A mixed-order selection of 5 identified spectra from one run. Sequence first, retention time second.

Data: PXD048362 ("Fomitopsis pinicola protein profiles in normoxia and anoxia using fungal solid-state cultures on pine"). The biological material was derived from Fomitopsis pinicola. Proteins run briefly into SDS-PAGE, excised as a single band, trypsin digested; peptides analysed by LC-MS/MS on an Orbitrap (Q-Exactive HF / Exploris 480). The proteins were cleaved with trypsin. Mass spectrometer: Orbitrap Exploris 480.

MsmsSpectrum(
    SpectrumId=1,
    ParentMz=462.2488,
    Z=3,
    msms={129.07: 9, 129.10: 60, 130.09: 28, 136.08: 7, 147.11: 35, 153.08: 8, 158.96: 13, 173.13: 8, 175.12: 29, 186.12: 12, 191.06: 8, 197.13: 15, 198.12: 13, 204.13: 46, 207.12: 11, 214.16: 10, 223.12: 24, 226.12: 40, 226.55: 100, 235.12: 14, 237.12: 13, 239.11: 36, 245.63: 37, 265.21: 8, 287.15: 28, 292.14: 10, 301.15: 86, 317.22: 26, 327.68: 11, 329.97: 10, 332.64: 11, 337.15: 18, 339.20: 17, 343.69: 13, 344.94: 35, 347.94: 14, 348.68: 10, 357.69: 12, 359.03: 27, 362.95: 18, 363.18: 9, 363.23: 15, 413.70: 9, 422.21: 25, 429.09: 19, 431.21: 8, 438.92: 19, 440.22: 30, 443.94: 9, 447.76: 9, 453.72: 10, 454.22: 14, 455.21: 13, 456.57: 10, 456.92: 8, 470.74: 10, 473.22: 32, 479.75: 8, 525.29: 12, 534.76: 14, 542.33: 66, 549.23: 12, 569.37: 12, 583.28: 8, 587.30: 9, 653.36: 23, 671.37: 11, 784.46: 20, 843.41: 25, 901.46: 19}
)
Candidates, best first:
  HTPHQIEPQLGK, 99%
Assigned peaks: 301.15 b5²⁺; 542.33 y5; 129.10 y1-H2O; 204.13 y2; 226.12 PQ internal; 239.11 b2; 147.11 y1; 473.22 b4; 130.09 y1-NH3; 317.22 y3; 843.41 b7; 422.21 b7²⁺; 653.36 y6-H2O; 784.46 y7; 339.20 PQL internal; 235.12 PH internal; 534.76 b9²⁺; 237.12 b4²⁺; 455.21 b4-H2O; 198.12 PQ-CO internal; 525.29 y9²⁺; 357.69 b6²⁺; 186.12 y2-H2O; 327.68 y6-NH3²⁺; 207.12 PH-CO internal; 671.37 y6; 456.57 precursor-NH3³⁺; 292.14 b5-H2O²⁺; 470.74 b8²⁺; 348.68 b6-H2O²⁺; 363.18 PHQ internal; 447.76 y8-H2O²⁺; 413.70 b7-NH3²⁺; 583.28 b5-H2O
Recorded at 16.4 min

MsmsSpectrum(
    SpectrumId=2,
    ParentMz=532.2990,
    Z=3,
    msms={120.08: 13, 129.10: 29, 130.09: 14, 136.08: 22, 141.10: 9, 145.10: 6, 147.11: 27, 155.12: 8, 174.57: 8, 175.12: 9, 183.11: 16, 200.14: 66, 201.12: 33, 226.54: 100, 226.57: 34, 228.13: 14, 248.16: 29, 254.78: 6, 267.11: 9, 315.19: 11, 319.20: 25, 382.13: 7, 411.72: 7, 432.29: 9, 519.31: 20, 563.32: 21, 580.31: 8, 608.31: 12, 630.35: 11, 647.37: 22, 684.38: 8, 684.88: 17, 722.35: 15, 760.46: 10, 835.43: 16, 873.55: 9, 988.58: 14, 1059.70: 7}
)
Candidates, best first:
  NLLEHDLIQSIATK, 99%
Assigned peaks: 200.14 a2; 201.12 SI internal; 129.10 y1-H2O; 248.16 y2; 147.11 y1; 319.20 y3; 647.37 y6; 563.32 y10²⁺; 519.31 y5; 183.11 SI-H2O internal; 835.43 b7; 722.35 b6; 988.58 y9; 228.13 b2; 130.09 y1-NH3; 315.19 y6-H2O²⁺; 630.35 y6-NH3; 760.46 y7; 267.11 EH internal; 432.29 y4; 873.55 y8; 684.38 y12²⁺
Recorded at 66.0 min

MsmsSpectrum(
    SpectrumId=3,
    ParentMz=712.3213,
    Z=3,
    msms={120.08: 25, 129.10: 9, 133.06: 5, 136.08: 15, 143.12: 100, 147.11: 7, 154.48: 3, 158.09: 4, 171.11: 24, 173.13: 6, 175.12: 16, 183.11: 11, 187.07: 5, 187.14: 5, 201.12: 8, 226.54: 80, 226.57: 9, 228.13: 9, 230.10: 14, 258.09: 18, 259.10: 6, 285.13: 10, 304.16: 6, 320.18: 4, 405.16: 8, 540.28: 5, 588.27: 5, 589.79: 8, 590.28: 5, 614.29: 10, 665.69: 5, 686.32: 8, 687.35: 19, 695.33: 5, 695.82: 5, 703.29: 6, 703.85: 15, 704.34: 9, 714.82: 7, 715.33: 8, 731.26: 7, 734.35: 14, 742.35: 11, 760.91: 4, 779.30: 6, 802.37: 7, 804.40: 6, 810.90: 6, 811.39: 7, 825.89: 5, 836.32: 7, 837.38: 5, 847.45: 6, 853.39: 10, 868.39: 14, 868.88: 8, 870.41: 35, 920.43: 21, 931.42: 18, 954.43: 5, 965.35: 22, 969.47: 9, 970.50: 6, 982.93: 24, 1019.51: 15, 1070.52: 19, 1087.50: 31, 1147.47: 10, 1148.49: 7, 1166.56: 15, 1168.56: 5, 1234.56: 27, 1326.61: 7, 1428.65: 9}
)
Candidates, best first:
  GLGGDSGYGHFGVEDFTYTR, 99%
Assigned peaks: 143.12 a2; 1087.50 y9; 1234.56 y10; 120.08 Imm-F; 171.11 b2; 982.93 y18²⁺; 687.35 y5; 931.42 y7; 175.12 y1; 136.08 Imm-Y; 868.39 y15²⁺; 228.13 b3; 1428.65 y12; 686.32 y11²⁺; 714.82 y12²⁺; 802.37 y6; 540.28 y4; 954.43 y17²⁺; 158.09 y1-NH3
Recorded at 67.4 min

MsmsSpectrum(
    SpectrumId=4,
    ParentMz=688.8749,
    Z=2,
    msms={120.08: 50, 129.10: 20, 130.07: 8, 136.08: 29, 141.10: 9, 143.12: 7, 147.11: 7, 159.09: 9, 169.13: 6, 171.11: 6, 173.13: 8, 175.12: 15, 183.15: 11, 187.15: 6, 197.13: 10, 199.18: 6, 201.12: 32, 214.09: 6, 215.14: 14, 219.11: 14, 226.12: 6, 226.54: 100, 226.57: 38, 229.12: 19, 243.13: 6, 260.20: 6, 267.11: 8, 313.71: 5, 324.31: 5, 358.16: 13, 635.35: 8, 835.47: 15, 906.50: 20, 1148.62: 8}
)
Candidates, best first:
  DIELATVAEFLR, 99%
Assigned peaks: 120.08 Imm-F; 201.12 a2; 906.50 y8; 229.12 b2; 835.47 y7; 175.12 y1; 358.16 b3; 1148.62 y10; 635.35 y5
Recorded at 98.6 min

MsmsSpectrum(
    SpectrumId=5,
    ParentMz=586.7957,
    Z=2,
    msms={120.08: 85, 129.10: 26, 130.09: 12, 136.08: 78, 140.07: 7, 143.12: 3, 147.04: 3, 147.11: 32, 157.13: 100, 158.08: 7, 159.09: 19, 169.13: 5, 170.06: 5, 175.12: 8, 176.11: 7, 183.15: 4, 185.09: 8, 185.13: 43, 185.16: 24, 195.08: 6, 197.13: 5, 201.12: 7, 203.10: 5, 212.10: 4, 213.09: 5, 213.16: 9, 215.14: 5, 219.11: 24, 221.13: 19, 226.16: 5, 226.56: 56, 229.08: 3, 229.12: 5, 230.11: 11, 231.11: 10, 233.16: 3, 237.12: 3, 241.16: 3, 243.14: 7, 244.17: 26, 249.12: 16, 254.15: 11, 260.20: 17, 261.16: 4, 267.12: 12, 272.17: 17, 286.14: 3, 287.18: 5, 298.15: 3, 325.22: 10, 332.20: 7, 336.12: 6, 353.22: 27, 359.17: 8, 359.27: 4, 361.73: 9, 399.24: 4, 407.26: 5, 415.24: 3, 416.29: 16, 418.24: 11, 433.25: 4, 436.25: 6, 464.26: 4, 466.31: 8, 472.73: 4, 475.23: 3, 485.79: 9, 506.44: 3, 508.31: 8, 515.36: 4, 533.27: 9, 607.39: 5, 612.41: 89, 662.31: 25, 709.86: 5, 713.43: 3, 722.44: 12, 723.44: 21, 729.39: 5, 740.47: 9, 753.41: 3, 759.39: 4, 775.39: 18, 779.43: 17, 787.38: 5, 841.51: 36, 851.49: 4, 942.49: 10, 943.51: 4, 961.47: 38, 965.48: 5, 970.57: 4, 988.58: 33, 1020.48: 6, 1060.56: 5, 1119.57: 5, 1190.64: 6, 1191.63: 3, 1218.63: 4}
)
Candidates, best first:
  ETYGDVTFLK, 99%
Assigned peaks: 120.08 Imm-F; 136.08 Imm-Y; 147.11 y1; 129.10 y1-H2O; 260.20 y2; 779.43 y7; 130.09 y1-NH3; 942.49 y8; 508.31 y4; 336.12 YGD internal; 407.26 y3; 203.10 a2; 213.09 b2-H2O; 607.39 y5
Further peaks fit a co-eluting peptide: AIFTQPVGVIK, 2+, precursor 586.86. Ions: 185.13 b2; 332.20 b3; 359.27 y3; 416.29 y4; 612.41 y6; 740.47 y7; 841.51 y8; 988.58 y9
Recorded at 59.0 min